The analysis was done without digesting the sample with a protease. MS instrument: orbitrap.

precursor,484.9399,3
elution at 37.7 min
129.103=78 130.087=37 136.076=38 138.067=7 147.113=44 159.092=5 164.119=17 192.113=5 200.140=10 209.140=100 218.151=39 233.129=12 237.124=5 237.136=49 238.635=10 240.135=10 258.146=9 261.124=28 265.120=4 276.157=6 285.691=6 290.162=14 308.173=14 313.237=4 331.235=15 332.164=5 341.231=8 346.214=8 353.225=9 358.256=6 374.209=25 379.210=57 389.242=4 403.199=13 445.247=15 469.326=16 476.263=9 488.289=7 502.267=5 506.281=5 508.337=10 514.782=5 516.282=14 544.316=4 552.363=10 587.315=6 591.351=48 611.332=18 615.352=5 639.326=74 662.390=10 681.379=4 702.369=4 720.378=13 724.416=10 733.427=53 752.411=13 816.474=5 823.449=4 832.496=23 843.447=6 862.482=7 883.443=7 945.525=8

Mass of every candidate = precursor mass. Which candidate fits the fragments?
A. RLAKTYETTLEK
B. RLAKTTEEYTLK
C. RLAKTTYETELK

It is A, RLAKTYETTLEK. Match counts for b and y ions: 9 for A, 5 for B and 6 for C.

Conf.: 99%
Assigned peaks: 147.113 -> y1 | 276.157 -> y2 | 389.242 -> y3 | 720.378 -> y6 | 883.443 -> y7 | 341.231 -> b3 | 469.326 -> b4 | 285.691 -> b5++ | 862.482 -> b7 | 129.103 -> y1-H2O | 130.087 -> y1-NH3 | 258.146 -> y2-H2O | 237.136 -> y4-NH3++ | 702.369 -> y6-H2O | 552.363 -> b5-H2O | 945.525 -> b8-H2O | 313.237 -> a3 | 136.076 -> Imm-Y
Likely co-fragmented peptide: HVAAPYIAK/2 at m/z 485.28, with 218.151 -> y2 | 308.173 -> b3 | 331.235 -> y3 | 379.210 -> b4 | 476.263 -> b5 | 591.351 -> y5 | 639.326 -> b6 | 662.390 -> y6 | 733.427 -> y7 | 752.411 -> b7 | 823.449 -> b8 | 832.496 -> y8